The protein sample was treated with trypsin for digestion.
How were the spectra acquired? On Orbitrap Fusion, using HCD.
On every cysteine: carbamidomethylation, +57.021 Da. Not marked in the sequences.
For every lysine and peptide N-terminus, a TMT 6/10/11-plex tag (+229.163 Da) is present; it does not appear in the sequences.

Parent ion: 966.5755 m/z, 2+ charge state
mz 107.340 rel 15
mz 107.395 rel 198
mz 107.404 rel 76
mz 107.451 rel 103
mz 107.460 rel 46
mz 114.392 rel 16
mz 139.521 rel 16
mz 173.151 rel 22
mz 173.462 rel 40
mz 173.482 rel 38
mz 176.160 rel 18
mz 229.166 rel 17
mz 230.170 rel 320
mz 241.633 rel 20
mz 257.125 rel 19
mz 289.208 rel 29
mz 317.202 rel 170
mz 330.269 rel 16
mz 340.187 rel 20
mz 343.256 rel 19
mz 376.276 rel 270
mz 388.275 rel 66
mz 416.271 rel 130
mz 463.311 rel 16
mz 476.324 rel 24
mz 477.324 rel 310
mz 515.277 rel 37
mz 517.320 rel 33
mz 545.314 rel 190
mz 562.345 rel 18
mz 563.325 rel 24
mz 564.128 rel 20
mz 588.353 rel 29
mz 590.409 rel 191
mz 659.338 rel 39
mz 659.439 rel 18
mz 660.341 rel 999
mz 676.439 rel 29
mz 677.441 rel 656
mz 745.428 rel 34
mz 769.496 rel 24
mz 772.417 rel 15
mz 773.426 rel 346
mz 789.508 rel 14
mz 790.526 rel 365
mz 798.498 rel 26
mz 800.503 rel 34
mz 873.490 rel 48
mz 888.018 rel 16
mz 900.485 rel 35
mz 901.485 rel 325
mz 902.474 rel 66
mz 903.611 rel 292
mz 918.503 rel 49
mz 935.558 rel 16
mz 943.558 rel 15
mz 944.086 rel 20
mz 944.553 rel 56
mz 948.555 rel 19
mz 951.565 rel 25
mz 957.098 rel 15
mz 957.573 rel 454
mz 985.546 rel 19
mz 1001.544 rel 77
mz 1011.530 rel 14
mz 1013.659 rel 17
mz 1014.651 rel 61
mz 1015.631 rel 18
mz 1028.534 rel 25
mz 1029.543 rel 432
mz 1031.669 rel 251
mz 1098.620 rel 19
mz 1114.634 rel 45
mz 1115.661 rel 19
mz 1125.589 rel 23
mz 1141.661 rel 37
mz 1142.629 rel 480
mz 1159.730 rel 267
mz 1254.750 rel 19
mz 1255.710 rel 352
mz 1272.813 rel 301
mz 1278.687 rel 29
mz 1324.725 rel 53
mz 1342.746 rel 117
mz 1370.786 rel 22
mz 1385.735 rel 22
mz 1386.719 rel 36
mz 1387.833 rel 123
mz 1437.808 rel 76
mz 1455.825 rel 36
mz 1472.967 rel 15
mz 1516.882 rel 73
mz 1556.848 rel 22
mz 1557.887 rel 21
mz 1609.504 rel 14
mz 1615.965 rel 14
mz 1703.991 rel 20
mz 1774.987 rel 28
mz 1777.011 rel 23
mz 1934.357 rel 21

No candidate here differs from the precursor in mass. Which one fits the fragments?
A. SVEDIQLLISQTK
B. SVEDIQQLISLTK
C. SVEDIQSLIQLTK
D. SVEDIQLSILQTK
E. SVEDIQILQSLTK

The answer is B, SVEDIQQLISLTK. b and y ions matched in the spectrum: 16 for A, 22 for B, 18 for C, 16 for D and 20 for E.

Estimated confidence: near certain, 99%
Fragment assignments:
b4 660.341
y4 677.441
b8 1142.629
prec-H2O 2+ 957.573
b7 1029.543
y5 790.526
b9 1255.710
b5 773.426
b6 901.485
cleaved tag 230.170
y2 477.324
y9 1272.813
y6 903.611
y1 376.276
y8 1159.730
y7 1031.669
y3 590.409
b3 545.314
b1 317.202
b2 416.271
y10 1387.833
b10 1342.746
a7 1001.544
b11-H2O 1437.808
y11 1516.882
a2 388.275
y7-NH3 1014.651
b10-H2O 1324.725
a6 873.490
a8 1114.634
b11 1455.825
a5 745.428
a3 517.320
a1 289.208
int(QQ) 257.125
y7-H2O 1013.659
b7-H2O 1011.530